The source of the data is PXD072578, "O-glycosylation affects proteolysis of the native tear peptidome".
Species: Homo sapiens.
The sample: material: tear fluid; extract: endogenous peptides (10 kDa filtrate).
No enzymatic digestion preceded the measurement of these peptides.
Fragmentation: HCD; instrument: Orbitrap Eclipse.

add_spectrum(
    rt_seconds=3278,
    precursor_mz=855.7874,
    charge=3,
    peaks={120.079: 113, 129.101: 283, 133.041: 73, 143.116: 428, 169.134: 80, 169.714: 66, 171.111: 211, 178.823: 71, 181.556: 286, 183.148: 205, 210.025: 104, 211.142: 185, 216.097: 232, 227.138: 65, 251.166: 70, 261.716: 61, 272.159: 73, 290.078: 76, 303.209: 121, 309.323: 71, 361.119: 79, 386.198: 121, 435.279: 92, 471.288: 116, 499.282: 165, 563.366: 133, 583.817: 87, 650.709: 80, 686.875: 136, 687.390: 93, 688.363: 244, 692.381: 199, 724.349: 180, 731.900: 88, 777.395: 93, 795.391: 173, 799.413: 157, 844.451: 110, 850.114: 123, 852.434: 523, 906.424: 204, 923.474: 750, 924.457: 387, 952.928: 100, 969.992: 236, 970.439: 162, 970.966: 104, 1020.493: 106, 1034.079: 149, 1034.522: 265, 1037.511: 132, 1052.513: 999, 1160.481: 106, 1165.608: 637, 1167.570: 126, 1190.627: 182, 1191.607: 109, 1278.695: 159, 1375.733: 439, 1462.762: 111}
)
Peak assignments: y2 at 303.209, y4 at 563.366, y6 at 852.434, y7 at 923.474, y8 at 1052.513, y9 at 1165.608, y10 at 1278.695, y11 at 1375.733, y11(2+) at 688.363, y12 at 1462.762, y12(2+) at 731.900, y16(2+) at 969.992, b2 at 171.111, b3 at 272.159, b4 at 386.198, b5 at 499.282, b11 at 1190.627, y1-18 at 129.101, y8-18 at 1034.522, b13-17(2+) at 692.381, a2 at 143.116, a5 at 471.288, parent-17(3+) at 850.114, internal PL-28 at 183.148, internal PL at 211.142, internal TN at 216.097, internal C[+57.0215]E at 290.078, internal EAC[+57.0215] at 361.119, imm(F) at 120.079, imm(C(cam)) at 133.041
Candidates:
1. GITNLKKC[+57.0215]STSPLLEAC[+57.0215]EFLRK (confidence 0.99)
Precursor mass error: -2.0 ppm
Bond coverage: 14 of 21
Neutral mass: 2564.340 Da
Residues whose order the peaks leave open: G1-I2, K7-T10, C17-E18, F19-L20, R21-K22